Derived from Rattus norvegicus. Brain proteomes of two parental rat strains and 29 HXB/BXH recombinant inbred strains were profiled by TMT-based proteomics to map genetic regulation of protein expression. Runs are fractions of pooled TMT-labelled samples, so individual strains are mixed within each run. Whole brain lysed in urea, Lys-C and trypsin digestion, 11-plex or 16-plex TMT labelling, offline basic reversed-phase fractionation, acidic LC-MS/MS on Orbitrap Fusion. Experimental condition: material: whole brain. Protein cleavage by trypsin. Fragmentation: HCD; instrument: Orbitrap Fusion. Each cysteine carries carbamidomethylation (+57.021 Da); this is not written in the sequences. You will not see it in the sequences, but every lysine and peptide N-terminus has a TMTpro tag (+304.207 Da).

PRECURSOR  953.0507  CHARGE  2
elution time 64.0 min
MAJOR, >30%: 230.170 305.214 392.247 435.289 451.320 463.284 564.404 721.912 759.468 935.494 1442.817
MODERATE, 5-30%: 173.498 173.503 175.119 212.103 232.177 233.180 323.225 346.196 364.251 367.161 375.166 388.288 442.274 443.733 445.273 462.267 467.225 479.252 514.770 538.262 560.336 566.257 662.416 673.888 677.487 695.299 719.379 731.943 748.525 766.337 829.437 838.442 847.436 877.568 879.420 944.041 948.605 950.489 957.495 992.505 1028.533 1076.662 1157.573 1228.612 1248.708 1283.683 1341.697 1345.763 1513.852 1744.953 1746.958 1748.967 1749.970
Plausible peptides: {"SAPPGDGAAEALLK": 0.99}
Chemical formula: C72[13C]14H143N17[15N]4O26
Calculated mass: 1904.0864 Da
Cleavages seen: 11 of 13
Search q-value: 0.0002
Source protein: Fatty acid desaturase 6 (Fads6, D3ZEE9)
Observed mass: 1904.087 Da
Fragment assignments: 305.214 -> whole tag, 364.251 -> a1, 367.161 -> internal-PPGD, 392.247 -> b1, 435.289 -> a2, 445.273 -> b2-H2O, 451.320 -> y1, 463.284 -> b2, 560.336 -> b3, 564.404 -> y2, 677.487 -> y3, 721.912 -> y12^2, 748.525 -> y4, 829.437 -> b6, 877.568 -> y5, 944.041 -> parent-H2O^2, 948.605 -> y6, 957.495 -> b8, 1028.533 -> b9, 1076.662 -> y8, 1157.573 -> b10, 1228.612 -> b11, 1248.708 -> y10, 1341.697 -> b12, 1345.763 -> y11, 1442.817 -> y12, 1513.852 -> y13